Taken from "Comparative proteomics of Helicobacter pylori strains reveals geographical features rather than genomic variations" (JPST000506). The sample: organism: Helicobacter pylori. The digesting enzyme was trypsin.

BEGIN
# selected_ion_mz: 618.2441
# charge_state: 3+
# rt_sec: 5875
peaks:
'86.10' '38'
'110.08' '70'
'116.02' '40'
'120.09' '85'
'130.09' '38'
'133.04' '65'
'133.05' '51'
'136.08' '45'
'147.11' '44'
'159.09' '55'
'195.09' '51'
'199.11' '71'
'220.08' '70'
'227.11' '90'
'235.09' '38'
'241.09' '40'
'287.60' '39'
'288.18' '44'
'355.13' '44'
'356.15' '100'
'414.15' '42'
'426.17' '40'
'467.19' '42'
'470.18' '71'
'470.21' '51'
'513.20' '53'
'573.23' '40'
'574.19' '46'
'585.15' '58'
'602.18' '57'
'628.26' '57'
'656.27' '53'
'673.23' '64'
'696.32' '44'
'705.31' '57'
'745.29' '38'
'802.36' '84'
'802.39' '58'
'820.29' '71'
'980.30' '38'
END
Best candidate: C(cam)SC(cam)GHAFC(cam)APEENWK
Certainty: 0.99
Could also be: none close
Chemical formula: C77H109N23O25S3; Calculated monoisotopic mass: 1851.7127 Da; Backbone bonds with an ion: 7 of 14; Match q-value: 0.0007; Measured neutral mass: 1851.710 Da
Annotated peaks:
802.36: y6
820.29: b7
133.04: a1
673.23: b6
602.18: b5
705.31: y5
159.09: imm. W
574.19: a5
147.11: y1
980.30: b8